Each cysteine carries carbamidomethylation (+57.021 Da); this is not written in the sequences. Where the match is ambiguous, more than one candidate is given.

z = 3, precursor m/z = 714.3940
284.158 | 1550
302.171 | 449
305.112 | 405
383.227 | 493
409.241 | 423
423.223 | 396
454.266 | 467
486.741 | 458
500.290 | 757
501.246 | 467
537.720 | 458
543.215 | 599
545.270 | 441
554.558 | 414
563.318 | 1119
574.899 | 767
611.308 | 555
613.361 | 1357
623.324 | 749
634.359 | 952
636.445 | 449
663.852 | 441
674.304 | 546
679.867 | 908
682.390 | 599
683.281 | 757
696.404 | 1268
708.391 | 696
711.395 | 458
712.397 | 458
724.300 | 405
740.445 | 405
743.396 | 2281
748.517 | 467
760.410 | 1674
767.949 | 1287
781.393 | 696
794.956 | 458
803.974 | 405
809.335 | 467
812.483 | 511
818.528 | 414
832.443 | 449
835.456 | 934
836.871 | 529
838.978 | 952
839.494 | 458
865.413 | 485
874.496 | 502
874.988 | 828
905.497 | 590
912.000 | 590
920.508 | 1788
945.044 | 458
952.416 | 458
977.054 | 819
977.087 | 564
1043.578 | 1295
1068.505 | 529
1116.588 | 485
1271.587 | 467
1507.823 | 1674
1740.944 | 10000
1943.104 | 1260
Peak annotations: y5 613.361, y13++ 743.396, y15++ 835.456, y16 1740.944, y17++ 920.508, y18++ 977.054, b3 302.171, y6-CH4SO 696.404, y13-CH4SO++ 711.395, y17-NH3++ 912.000, b3-H2O 284.158, b4-H2O 383.227, b5-H2O 454.266, b14-H2O++ 682.390, parent-H2O+++ 708.391
First choice: STLVAALGALHALYM[Oxidation]PLEVR
Probability correct: 0.90
Calculated monoisotopic mass: 2140.1714 Da; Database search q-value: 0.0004; Neutral mass: 2140.160 Da; Order not shown by the fragments: S1-T2, A6-L7, G8-M15, P16-R20

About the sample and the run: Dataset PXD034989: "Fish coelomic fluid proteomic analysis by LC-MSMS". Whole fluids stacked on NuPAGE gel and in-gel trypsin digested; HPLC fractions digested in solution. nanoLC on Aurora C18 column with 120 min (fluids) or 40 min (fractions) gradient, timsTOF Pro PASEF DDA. Cleaved with trypsin. Recorded on timsTOF Pro.